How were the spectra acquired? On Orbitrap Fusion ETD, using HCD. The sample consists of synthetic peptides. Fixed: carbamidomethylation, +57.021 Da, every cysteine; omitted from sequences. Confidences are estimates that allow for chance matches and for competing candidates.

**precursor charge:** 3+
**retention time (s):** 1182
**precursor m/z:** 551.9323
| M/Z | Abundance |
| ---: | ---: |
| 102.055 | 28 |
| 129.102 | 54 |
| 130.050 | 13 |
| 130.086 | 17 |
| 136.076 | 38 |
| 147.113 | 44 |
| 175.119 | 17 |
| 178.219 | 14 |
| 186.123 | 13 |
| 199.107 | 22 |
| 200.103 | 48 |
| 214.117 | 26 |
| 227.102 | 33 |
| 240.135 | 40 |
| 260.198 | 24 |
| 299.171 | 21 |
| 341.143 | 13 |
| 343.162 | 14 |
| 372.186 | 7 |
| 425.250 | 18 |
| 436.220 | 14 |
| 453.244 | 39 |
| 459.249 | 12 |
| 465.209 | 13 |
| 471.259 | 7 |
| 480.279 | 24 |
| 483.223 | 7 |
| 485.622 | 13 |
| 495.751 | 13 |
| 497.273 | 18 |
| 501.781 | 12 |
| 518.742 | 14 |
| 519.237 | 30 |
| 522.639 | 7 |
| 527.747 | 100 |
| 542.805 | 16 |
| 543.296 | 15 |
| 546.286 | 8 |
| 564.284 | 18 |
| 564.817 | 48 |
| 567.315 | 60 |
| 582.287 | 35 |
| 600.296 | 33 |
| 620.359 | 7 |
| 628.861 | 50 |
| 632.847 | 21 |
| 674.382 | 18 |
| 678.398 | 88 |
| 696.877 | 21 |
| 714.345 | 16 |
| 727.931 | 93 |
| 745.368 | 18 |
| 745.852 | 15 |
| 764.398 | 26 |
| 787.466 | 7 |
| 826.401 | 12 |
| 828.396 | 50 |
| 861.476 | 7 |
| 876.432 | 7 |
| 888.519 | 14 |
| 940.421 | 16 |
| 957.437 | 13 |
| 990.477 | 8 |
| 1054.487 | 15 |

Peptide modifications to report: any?
Yes, specifically oxidation on M9.

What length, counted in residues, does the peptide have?
A total of 14 residues.

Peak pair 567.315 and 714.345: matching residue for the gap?
The gap is 147.030, which matches methionine (M) with oxidation, residue mass 147.035.

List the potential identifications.
EKNVEPENM[+15.9949]SGYIK
Estimated confidence: 99%

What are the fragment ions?
* 102.055 = a1
* 129.102 = y1-H2O
* 130.086 = y1-NH3
* 136.076 = immonium Y
* 147.113 = y1
* 186.123 = internal-NV-CO
* 199.107 = internal-EP-CO
* 214.117 = internal-NV
* 227.102 = internal-EP
* 240.135 = b2-H2O
* 260.198 = y2
* 341.143 = internal-PEN
* 343.162 = internal-NVE
* 372.186 = b3
* 453.244 = b4-H2O
* 471.259 = b4
* 480.279 = y4
* 495.751 = y9-CH4SO++
* 518.742 = y9-H2O++
* 519.237 = y9-NH3++
* 527.747 = y9++
* 567.315 = y5
* 582.287 = b5-H2O
* 600.296 = b5
* 714.345 = y6
* 764.398 = y7-CH4SO
* 826.401 = b7
* 828.396 = y7
* 940.421 = b8
* 957.437 = y8
* 990.477 = y9-CH4SO
* 1054.487 = y9

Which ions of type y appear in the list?
y1, y2, y4, y5, y6, y7, y8 and y9.